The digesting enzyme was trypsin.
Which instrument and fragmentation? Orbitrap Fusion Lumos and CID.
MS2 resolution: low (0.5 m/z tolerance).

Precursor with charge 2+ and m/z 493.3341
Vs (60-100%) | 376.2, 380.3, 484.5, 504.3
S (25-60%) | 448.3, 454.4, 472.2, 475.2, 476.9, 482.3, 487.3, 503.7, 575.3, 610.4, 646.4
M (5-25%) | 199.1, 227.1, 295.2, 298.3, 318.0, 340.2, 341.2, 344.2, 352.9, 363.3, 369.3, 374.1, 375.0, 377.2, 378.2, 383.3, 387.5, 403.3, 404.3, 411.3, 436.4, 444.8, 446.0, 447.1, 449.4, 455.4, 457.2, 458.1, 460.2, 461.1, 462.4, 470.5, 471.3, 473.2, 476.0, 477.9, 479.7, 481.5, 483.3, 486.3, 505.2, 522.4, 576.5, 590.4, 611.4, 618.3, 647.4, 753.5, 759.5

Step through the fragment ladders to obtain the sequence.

A neutral mass of 984.654 Da follows from the precursor at m/z 493.3341 with charge 2+.

From the C-terminus, the y series, with water plus one proton (19.018) as its origin:
y1 376.2: +357.2 = K(+229.16)
y2 504.3: +128.1 = Q
y3 575.3: +71.0 = A
y4 646.4: +71.1 = A
y5 759.5: +113.1 = L/I
From the final y ion to the whole peptide (MH+): 226.2 = a mass that would fit E + P, or L/I + L/I

b series, reading in from the N-terminus, initial value a proton (1.007):
b2 227.1: +226.1 = a mass that would fit E + P, or L/I + L/I
b3 340.2: +113.1 = L/I
b4 411.3: +71.1 = A
b5 482.3: +71.0 = A
b6 610.4: +128.1 = Q
Delta mass, final b ion to full peptide (MH+ minus water): 357.3 = K(+229.16)

Result: (226.1 Da)LAAQK[TMT6plex], incomplete where a mass is shown. Leu and Ile weigh the same, so both are written L.

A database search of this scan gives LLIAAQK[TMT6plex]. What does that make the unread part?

The gap of 226.1 is LL, calculated 226.168.
Its calculated mass is 984.653 Da, and the precursor gives 984.654.

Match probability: 99%
Ion assignments: 376.2: y1, 504.3: y2, 575.3: y3, 646.4: y4, 759.5: y5, 380.3: y5 2+, 227.1: b2, 340.2: b3, 411.3: b4, 482.3: b5, 610.4: b6, 486.3: y2-H2O, 199.1: a2, 484.5: p-H2O 2+, 377.2: y1 13C, 483.3: b5 13C, 505.2: y2 13C, 576.5: y3 13C, 611.4: b6 13C, 647.4: y4 13C